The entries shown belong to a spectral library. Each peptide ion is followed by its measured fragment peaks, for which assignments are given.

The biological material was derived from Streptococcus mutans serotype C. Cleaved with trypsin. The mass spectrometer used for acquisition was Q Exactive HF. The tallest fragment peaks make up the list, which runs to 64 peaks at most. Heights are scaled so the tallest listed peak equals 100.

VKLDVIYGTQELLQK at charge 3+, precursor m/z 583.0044
129.102[74.5] (y1-H2O+)
130.086[12.6] (y1-NH3+)
136.076[100.0] (immonium Y)
147.113[23.4] (y1+)
173.128[53.4]
175.119[10.7]
185.165[7.9]
199.180[10.1]
201.087[86.0]
201.121[20.4]
202.127[8.2]
215.139[14.1] (internal EL-CO)
217.082[9.2]
217.403[6.7]
217.429[9.6]
219.097[11.1]
228.171[9.7] (b2+)
229.118[11.5] (internal LD)
240.133[5.1]
242.151[8.6] (internal LQ)
243.133[21.8] (internal EL)
257.160[14.0] (y2-H2O+)
258.145[22.7] (y2-NH3+)
270.182[10.1]
275.171[18.5] (y2+)
315.169[5.3]
328.185[25.9] (internal LDV)
341.255[4.9] (b3+)
357.214[5.0] (internal KLD)
384.189[8.4]
388.255[18.8] (y3+)
389.253[4.8]
441.271[9.9] (internal LDVI)
449.755[7.2] (y8-H2O++)
456.278[15.3] (b4+)
484.273[24.1] (internal QELL)
498.278[18.9]
501.340[17.4] (y4+)
516.286[8.0]
529.263[4.4]
555.352[24.9] (b5+)
569.367[9.1]
597.348[16.1]
616.353[4.5]
630.383[22.8] (y5+)
632.329[11.9]
668.436[21.9] (b6+)
715.353[10.3]
741.411[14.1] (y6-NH3+)
742.405[4.9]
758.438[13.9] (y6+)
787.417[4.5]
795.402[8.9]
797.408[7.9]
813.413[5.1]
814.416[11.0]
815.419[11.2]
832.429[8.3]
859.482[7.5] (y7+)
898.498[14.1] (y8-H2O+)
899.486[10.4] (y8-NH3+)
916.506[24.3] (y8+)
1061.555[15.9] (y9-H2O+)
1079.570[8.8] (y9+)
Match probability: 99%

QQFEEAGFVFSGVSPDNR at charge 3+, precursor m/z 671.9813
147.112[16.3]
157.133[11.0]
162.091[8.0]
175.119[10.4] (y1+)
202.082[13.8]
207.113[100.0]
216.098[8.7]
217.098[7.8]
221.127[7.2]
235.107[83.2]
240.097[11.6] (b2-NH3+)
257.124[12.0] (b2+)
272.134[11.2] (y2-NH3+)
274.118[9.3]
277.118[10.0] (internal FE)
285.120[13.5]
289.162[84.6] (y2+)
294.181[32.1]
303.129[13.6]
365.218[21.3]
387.165[17.7] (b3-NH3+)
404.194[12.7] (b3+)
406.163[9.3] (internal FEE)
478.301[15.5]
484.213[9.3] (y4-NH3+)
501.242[38.5] (y4+)
515.224[7.8] (b4-H2O+)
516.210[11.3] (b4-NH3+)
534.223[7.1] (internal QFEE)
588.273[78.7] (y5+)
609.332[12.4]
644.268[10.8] (b5-H2O+)
645.252[9.2] (b5-NH3+)
662.280[10.1] (b5+)
682.858[12.8]
683.346[10.9]
687.340[33.8] (y6+)
688.334[8.4]
733.370[7.6]
740.341[8.9]
744.362[76.7] (y7+)
762.448[9.5]
772.319[13.9] (b7-H2O+)
773.311[15.6] (b7-NH3+)
790.332[32.8] (b7+)
831.394[87.3] (y8+)
833.916[10.7]
853.427[7.5]
899.493[7.0]
919.397[18.7] (b8-H2O+)
920.384[14.6] (b8-NH3+)
937.404[29.3] (b8+)
956.521[9.4]
960.450[9.2] (y9-H2O+)
978.463[68.3] (y9+)
1013.551[37.9]
1018.461[10.7] (b9-H2O+)
1019.446[8.0] (b9-NH3+)
1036.474[11.8] (b9+)
1071.549[11.1]
1160.613[13.5]
1217.641[33.4]
1302.609[7.2]
1364.694[12.2]
Match probability: 99%